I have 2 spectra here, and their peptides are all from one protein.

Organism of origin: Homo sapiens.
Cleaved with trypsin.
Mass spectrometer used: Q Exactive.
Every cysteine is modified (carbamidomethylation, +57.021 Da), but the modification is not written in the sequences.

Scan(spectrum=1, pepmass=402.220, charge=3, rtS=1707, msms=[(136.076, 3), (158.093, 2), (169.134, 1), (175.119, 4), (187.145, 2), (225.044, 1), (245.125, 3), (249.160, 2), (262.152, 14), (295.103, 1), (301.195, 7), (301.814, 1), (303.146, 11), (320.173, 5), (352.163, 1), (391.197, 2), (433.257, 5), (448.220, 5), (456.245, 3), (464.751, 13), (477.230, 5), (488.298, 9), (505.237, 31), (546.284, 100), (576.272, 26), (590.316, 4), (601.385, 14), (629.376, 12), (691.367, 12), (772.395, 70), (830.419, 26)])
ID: IYRPVAGGESR
P(correct): 0.99
Identified fragments:
  546.284 y10++
  772.395 y8
  505.237 y5
  576.272 y6
  601.385 a5
  262.152 y2
  464.751 y9++
  629.376 b5
  320.173 internal YR
  448.220 y4
  433.257 b3
  175.119 y1
  136.076 imm Y
  245.125 y2-NH3
  391.197 y3
  249.160 a2
  158.093 y1-NH3

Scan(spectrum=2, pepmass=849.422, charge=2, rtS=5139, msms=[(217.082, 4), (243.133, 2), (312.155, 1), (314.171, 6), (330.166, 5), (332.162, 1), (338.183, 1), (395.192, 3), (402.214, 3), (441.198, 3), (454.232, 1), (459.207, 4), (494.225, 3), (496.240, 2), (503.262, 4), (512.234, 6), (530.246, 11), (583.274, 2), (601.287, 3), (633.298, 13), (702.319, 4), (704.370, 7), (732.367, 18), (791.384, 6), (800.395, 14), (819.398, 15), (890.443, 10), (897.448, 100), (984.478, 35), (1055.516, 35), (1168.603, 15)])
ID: SELEAIASPPAETHVF
P(correct): 0.99
Identified fragments:
  897.448 y8
  1055.516 y10
  984.478 y9
  1168.603 y11
  800.395 y7
  633.298 internal PPAETH
  530.246 b5
  512.234 b5-H2O
  314.171 internal LEA
  330.166 b3
  503.262 y4
  217.082 b2
  459.207 b4
  441.198 b4-H2O
  402.214 y3
  395.192 internal PPAE
  243.133 internal EL
  496.240 internal PPAET
  338.183 internal THV
  312.155 b3-H2O

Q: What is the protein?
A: Collagen alpha-1(XII) chain (COL12A1, Q99715).